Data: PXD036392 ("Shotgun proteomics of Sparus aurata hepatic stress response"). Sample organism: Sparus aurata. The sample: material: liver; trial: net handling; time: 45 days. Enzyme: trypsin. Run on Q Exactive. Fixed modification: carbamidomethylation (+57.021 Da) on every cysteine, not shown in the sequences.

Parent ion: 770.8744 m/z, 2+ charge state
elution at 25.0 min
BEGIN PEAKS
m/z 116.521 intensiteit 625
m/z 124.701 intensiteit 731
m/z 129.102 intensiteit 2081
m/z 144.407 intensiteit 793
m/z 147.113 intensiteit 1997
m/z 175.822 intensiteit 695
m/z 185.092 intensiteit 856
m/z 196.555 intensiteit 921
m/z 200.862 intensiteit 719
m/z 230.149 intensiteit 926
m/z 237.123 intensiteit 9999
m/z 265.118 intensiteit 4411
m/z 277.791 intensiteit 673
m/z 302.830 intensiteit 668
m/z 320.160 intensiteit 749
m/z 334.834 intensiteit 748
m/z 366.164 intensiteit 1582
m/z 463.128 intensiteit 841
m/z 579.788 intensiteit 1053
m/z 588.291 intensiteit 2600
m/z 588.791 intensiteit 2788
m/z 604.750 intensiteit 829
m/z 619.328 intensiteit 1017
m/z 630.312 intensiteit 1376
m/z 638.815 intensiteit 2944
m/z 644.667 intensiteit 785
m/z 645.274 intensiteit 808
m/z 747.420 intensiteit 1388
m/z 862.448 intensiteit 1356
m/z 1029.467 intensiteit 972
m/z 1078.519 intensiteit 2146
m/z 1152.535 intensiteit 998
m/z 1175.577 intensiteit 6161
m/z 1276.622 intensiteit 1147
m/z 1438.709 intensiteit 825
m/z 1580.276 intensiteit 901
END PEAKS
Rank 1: TYTPSEDKEELTK
Confidence: 99%
Modified residues: none
Calculated monoisotopic mass: 1539.7304 Da
Intensity explained: 72%
Cleavages seen: 7 of 12
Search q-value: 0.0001
Source protein: Complement component c3b, tandem duplicate 1 (LOC115587157, A0A671TD78)
Location: 1544-1556
Species: Sparus aurata
Measured neutral mass: 1539.734 Da
Peaks accounted for:
129.102	y1-H2O
147.113	y1
185.092	int(PS)
230.149	y2-H2O
237.123	a2
265.118	b2
366.164	b3
588.291	y10(2+)
588.791	y10(2+) iso1
619.328	y5
638.815	y11(2+)
747.420	y6
862.448	y7
1078.519	y9
1175.577	y10
1276.622	y11